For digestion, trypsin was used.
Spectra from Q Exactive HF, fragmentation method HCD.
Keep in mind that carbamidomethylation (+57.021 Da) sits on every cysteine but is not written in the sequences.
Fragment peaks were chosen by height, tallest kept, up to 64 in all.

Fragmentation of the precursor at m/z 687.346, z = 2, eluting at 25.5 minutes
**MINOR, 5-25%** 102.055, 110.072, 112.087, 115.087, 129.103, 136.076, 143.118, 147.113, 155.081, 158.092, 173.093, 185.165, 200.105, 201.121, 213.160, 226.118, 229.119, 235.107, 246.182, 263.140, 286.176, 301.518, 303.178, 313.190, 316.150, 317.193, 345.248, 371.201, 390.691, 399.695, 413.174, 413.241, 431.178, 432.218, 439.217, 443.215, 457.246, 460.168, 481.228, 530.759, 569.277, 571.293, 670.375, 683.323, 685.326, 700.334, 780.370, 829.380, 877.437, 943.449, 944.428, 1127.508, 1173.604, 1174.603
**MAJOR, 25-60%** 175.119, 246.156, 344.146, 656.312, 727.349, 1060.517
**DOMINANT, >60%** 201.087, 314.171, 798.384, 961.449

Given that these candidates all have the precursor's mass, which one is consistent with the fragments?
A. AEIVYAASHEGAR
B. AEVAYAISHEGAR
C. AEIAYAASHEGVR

Candidate A: AEIVYAASHEGAR.

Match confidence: 0.99
Annotated peaks: 102.055: immonium E, 110.072: immonium H, 112.087: immonium R-NH3, 136.076: immonium Y, 158.092: y1-NH3, 173.093: a2, 175.119: y1, 185.165: internal-IV-CO, 201.087: b2, 213.160: internal-IV, 235.107: internal-YA, 246.156: y2, 263.140: internal-VY, 286.176: a3, 303.178: y3, 314.171: b3, 390.691: y8-H2O++, 399.695: y8++, 413.241: b4, 432.218: y4, 481.228: y9++, 530.759: y10++, 569.277: y5, 656.312: y6, 727.349: y7, 780.370: y8-H2O, 798.384: y8, 944.428: y9-NH3, 961.449: y9, 1060.517: y10, 1173.604: y11, 1174.603: y11 isotope